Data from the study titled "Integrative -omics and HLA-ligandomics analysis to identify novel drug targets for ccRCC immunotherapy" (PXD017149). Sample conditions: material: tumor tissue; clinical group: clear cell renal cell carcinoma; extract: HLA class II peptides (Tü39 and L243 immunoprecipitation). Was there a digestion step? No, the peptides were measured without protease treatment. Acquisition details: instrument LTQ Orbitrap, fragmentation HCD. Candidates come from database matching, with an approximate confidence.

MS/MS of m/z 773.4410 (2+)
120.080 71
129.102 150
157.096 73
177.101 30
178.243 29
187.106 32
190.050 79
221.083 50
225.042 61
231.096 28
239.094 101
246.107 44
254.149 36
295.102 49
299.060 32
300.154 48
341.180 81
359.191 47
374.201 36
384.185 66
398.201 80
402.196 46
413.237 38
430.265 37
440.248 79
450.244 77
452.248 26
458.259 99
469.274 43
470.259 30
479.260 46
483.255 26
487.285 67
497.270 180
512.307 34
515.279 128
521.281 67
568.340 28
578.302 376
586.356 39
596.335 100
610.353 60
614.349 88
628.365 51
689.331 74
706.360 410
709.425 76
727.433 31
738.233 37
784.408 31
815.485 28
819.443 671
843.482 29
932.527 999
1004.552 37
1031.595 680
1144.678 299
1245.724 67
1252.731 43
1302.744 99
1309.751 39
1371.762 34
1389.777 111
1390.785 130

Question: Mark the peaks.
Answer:
120.080 → immonium F
129.102 → a2+
157.096 → b2+
187.106 → int VS
246.107 → int SGT
359.191 → int SGTL
374.201 → a5+
384.185 → b5-H2O+
402.196 → b5+
450.244 → y4+
458.259 → y9-NH3++
487.285 → a6+
497.270 → b6-H2O+
515.279 → b6+
521.281 → y5+
578.302 → y6+
586.356 → a7+
596.335 → b7-H2O+
614.349 → b7+
689.331 → y7-NH3+
706.360 → y7+
709.425 → b8-H2O+
727.433 → b8+
819.443 → y8+
932.527 → y9+
1031.595 → y10+
1144.678 → y11+
1245.724 → y12+
1252.731 → b13+
1302.744 → y13+
1309.751 → b14+
1371.762 → y14-H2O+
1389.777 → y14+
1390.785 → y14+ isotope

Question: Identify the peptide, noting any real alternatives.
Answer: GVSGTLVLLQGARGFA, near certain

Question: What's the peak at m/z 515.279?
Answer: m/z 515.279 is labelled b6+, which refers to the first 6 residues (GVSGTL), charge 1+.